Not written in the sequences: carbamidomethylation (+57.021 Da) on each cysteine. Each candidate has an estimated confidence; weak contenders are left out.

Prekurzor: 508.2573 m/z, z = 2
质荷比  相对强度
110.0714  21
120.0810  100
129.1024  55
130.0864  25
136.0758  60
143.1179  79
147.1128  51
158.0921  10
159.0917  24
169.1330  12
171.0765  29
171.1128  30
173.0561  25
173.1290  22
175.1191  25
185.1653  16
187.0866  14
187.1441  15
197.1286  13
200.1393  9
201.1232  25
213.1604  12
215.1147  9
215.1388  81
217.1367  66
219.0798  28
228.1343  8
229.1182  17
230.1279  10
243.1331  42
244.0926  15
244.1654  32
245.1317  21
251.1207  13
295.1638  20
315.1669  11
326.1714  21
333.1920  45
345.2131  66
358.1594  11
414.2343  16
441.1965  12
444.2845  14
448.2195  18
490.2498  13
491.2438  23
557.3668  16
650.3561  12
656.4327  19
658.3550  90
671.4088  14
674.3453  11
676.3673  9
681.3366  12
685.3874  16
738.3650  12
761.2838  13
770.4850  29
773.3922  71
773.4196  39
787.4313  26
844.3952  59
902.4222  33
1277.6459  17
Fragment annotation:
147.1128 → y1
333.1920 → y2
448.2195 → y3
658.3550 → y5
773.3922 → y6
902.4222 → y7
243.1331 → b2
358.1594 → b3
129.1024 → y1-H2O
130.0864 → y1-NH3
215.1388 → a2
326.1714 → internal DPI
441.1965 → internal DPID
159.0917 → W immonium
Peptide call: IEDPIDWK (99%)
Modifications: none | Molecular formula: C47H70N10O15 | Theoretical neutral mass: 1014.5022 Da | Error: -2.1 ppm | Share of listed intensity explained: 32% | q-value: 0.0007 | Protein: Inositol polyphosphate-related phosphatase domain-containing protein (NEMVEDRAFT_v1g248701, A7T4D0) | Organism: Nematostella vectensis | Observed mass: 1014.500 Da | Residues whose order the peaks leave open: P4-I5

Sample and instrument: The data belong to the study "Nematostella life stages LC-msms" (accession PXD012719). The sample was sourced from Nematostella vectensis. Proteins were proteolysed with trypsin. Measurements were performed with Q Exactive as the instrument. The software merged each recognised isotope cluster into one peak at charge 1.